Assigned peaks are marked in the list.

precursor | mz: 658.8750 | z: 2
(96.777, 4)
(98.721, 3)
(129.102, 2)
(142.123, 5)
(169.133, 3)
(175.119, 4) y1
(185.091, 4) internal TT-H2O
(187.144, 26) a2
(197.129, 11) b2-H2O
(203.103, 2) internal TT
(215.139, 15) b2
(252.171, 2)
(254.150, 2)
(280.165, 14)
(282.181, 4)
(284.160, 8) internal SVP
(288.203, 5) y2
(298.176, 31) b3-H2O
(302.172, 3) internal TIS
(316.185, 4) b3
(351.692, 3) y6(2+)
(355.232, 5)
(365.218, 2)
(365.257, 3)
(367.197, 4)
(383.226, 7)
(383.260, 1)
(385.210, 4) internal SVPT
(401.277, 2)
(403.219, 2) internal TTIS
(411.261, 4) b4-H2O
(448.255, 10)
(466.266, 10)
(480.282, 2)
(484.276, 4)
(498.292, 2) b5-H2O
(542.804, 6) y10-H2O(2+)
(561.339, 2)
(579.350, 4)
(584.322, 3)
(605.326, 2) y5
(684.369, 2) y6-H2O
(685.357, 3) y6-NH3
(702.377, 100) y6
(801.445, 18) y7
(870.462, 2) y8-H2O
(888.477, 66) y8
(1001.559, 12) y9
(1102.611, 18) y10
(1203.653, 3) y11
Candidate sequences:
  ITTISVPTSELR [99%]
Modifications: none | Chemical formula: C57H101N15O20 | Monoisotopic mass: 1315.7347 Da | Explained intensity: 79% | Bonds covered: 9 of 11 | Source protein: Amidase enhancer (lytB, Q02113) | Neutral mass: 1315.735 Da

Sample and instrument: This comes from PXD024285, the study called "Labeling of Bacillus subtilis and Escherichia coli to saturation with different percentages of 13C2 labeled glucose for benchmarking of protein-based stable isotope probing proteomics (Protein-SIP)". The study's record names Escherichia coli and Bacillus subtilis subsp. subtilis 6051-HGW. Recorded for this sample: strain: ATCC 6051; material: cells; medium: Bacillus minimal medium with glucose; treatment: glucose-2-13C labeling; dose: 0% 13C2 glucose (natural abundance). Proteins were subjected to digestion with trypsin. The instrument in this experiment was Q Exactive Plus; ions were fragmented by HCD.